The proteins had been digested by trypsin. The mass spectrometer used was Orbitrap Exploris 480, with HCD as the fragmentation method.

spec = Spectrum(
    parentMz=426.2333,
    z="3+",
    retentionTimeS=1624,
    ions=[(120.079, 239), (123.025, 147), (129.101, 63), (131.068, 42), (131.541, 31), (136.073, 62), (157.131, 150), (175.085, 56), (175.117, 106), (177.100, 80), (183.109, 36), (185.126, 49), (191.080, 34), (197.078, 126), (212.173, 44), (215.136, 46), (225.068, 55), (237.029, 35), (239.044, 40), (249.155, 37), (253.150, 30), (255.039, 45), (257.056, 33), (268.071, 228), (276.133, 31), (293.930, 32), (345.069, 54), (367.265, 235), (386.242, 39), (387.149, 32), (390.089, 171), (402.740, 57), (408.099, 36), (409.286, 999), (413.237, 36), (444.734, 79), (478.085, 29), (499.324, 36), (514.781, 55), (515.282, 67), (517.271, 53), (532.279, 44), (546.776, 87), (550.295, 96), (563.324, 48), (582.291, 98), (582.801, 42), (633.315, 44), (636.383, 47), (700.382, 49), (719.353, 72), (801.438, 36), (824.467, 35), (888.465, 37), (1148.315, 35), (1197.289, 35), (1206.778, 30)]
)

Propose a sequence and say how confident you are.
IAGFSTHLM(+15.99)KR
Probability correct: 0.99

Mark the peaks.
Imm-F (120.079) | a2 (157.131) | y1 (175.117) | b2 (185.126) | y7(2+) (444.734) | y4-CH4SO (499.324) | y9-CH4SO(2+) (514.781) | y9-CH4SO(2+) M+1 (515.282) | y9(2+) (546.776) | y10-CH4SO(2+) (550.295) | y4 (563.324) | y10(2+) (582.291) | y5-CH4SO (636.383) | y5 (700.382) | y6 (801.438) | y7-CH4SO (824.467) | y7 (888.465)

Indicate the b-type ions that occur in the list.
b2.

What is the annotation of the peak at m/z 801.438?
The ion y6 accounts for m/z 801.438: the last 6 residues (THLMKR), charge 1+.

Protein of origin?
Small ribosomal subunit protein eS17z (RPS17A, P49205), residues 50 to 60 (other genes whose proteins hold it: 3).